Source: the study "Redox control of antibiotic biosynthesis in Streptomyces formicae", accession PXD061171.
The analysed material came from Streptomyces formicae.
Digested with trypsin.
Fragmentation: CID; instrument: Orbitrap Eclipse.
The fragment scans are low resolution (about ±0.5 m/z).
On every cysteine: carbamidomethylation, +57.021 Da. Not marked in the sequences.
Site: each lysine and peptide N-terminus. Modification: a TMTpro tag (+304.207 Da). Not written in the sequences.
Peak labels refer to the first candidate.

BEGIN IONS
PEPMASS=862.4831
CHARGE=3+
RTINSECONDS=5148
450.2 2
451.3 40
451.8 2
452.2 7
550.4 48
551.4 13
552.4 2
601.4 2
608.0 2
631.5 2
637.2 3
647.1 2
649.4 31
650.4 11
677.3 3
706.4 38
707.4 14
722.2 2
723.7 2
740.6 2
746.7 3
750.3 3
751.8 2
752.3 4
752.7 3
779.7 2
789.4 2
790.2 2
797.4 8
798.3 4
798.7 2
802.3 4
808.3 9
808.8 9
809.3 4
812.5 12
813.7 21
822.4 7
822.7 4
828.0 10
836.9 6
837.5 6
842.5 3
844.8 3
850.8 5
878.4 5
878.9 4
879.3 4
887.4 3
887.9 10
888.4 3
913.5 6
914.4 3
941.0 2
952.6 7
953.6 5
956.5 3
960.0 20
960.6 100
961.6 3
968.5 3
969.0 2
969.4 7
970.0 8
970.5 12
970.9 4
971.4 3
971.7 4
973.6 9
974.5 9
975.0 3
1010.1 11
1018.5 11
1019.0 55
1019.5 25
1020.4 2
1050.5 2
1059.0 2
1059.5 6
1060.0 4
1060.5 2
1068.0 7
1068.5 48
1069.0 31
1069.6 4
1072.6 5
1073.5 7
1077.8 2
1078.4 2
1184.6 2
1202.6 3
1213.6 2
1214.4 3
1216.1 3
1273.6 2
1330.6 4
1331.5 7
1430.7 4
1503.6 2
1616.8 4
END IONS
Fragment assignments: 1019.0: b18++, 1068.5: b19++, 550.4: y2+, 451.3: y1+, 706.4: b5+, 649.4: y3+, 960.0: b17-H2O++, 707.4: b5+ iso1, 551.4: y2+ iso1, 812.5: y4+, 970.5: y6+, 650.4: y3+ iso1, 828.0: b15-H2O++, 887.9: b16++, 973.6: b8+, 808.8: b14++, 952.6: y6-H2O+, 913.5: y5+, 836.9: b15++, 1072.6: b9+, 914.4: y5+ iso1, 842.5: b7-H2O+, 969.0: b17++, 631.5: y3-H2O+
Peptide: TGGSVPGIVEADDLGTYVVK - 90%
Mods: only the fixed ones | Molecular formula: C103[13C]14H191N23[15N]4O37 | Precursor mass error: +1.1 ppm | Bonds covered: 9 of 19 | Protein match: HipA-like kinase domain-containing protein (KY5_6600, A0A291QJ90) | Location: 18-37 | Species: Streptomyces formicae | Residues whose order the peaks leave open: T1-V5, P6-I8, E10-L14